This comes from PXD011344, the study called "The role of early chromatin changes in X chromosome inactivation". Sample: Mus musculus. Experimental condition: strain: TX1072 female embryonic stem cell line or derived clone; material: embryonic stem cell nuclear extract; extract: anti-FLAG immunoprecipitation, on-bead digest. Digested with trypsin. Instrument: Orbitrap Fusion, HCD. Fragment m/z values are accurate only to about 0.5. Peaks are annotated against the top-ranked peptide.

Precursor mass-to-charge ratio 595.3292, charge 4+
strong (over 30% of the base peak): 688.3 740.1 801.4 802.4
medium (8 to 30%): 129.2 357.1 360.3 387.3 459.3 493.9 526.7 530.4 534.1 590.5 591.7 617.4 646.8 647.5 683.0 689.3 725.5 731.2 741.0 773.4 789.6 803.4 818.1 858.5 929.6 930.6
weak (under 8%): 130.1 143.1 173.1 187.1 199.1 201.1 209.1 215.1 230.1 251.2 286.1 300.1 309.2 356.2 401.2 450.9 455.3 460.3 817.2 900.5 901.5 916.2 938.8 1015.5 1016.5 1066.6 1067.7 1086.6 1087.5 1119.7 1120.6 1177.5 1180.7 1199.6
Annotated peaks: {"y3 +GRK": 360.3, "y4 +V": 459.3, "y4^2": 230.1, "y5 +A": 530.4, "y6 +S": 617.4, "y6^2": 309.2, "y8 +LQ": 858.5, "y9 +A": 929.6, "y10 +H": 1066.6, "y10^2": 534.1, "y11^2 +L": 590.5, "y12^2 +L": 646.8, "y14^2 +DA": 740.1, "y14^3": 493.9, "y15^2 +V": 789.6, "y15^3": 526.7, "b6": 688.3, "b7 +L": 801.4, "b7^2": 401.2, "b8 +V": 900.5, "b8^2": 450.9, "b9 +D": 1015.5, "b10 +A": 1086.6, "b11 +L": 1199.6, "b13^2 +LH": 725.5, "y1-18": 129.2, "y2-17": 286.1, "b17-18^2": 916.2, "a7": 773.4, "y4 iso1": 460.3, "b6 iso1": 689.3, "b7 iso1": 802.4, "b8 iso1": 901.5, "y9 iso1": 930.6, "b9 iso1": 1016.5, "y10 iso1": 1067.7, "b10 iso1": 1087.5}
Candidate peptides:
* LRECEGLVDALLHALQSAVGRK, 99%
PTMs: none; Elemental formula: C102H176N32O31S; Theoretical neutral mass: 2377.2900 Da; Mass error: -1.0 ppm; Cleavages seen: 13 of 21; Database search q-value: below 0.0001; Protein match: Splicing regulator ARVCF (Arvcf, P98203); Taxon: Mus musculus; Measured neutral mass: 2377.288 Da